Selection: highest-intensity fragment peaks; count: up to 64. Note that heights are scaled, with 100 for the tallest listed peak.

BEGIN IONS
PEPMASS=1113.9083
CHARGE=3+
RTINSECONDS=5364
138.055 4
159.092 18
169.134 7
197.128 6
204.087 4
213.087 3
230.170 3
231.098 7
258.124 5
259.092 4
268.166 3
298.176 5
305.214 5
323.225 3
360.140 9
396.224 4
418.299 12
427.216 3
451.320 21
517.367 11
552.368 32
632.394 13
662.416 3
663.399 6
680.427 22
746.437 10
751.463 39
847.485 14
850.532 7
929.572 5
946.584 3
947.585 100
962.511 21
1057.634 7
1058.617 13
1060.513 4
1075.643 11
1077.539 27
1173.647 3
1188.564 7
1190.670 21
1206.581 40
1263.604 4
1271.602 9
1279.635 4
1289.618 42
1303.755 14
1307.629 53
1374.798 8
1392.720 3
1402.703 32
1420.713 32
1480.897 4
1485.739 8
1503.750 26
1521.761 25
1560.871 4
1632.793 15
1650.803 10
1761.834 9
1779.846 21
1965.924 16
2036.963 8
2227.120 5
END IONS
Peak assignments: 451.320 (y1), 552.368 (y2), 680.427 (y3), 751.463 (y4), 850.532 (y5), 947.585 (y6), 1075.643 (y7), 1190.670 (y8), 1303.755 (y9), 1374.798 (y10), 1560.871 (y11), 418.299 (b1), 517.367 (b2), 632.394 (b3), 746.437 (b4), 847.485 (b5), 962.511 (b6), 1077.539 (b7), 1206.581 (b8), 1307.629 (b9), 1420.713 (b10), 1521.761 (b11), 1650.803 (b12), 1779.846 (b13), 1965.924 (b14), 2036.963 (b15), 662.416 (y3-H2O), 663.399 (y3-NH3), 929.572 (y6-H2O), 1057.634 (y7-H2O), 1058.617 (y7-NH3), 1173.647 (y8-NH3), 1060.513 (b7-NH3), 1188.564 (b8-H2O), 1289.618 (b9-H2O), 1402.703 (b10-H2O), 1503.750 (b11-H2O), 1632.793 (b12-H2O), 1761.834 (b13-H2O), 1279.635 (a9), 1392.720 (a10), 169.134 (internal PV-CO), 197.128 (internal PV), 213.087 (internal ET-H2O), 231.098 (internal ET), 258.124 (internal WA), 259.092 (internal EE), 268.166 (internal PVA), 360.140 (internal TEE), 396.224 (internal QPVA), 159.092 (imm(W)), 305.214 (intact tag)
Candidate: [TMTpro]-IVDNTDDETLTEEWALDQPVAQTK[TMTpro] - 99%
Calculated mass: 3338.7015 Da; Precursor error: +0.5 ppm; Matched intensity: 94%; Backbone bonds with an ion: 23 of 23; Taxon: Rattus norvegicus; Measured neutral mass: 3338.703 Da

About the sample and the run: The sample originates from Rattus norvegicus. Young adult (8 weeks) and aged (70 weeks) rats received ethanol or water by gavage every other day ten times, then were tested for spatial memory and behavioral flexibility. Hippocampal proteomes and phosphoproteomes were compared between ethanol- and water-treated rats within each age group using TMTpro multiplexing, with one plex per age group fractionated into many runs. Proteolysis was carried out with trypsin. Instrument of acquisition: Q Exactive HF.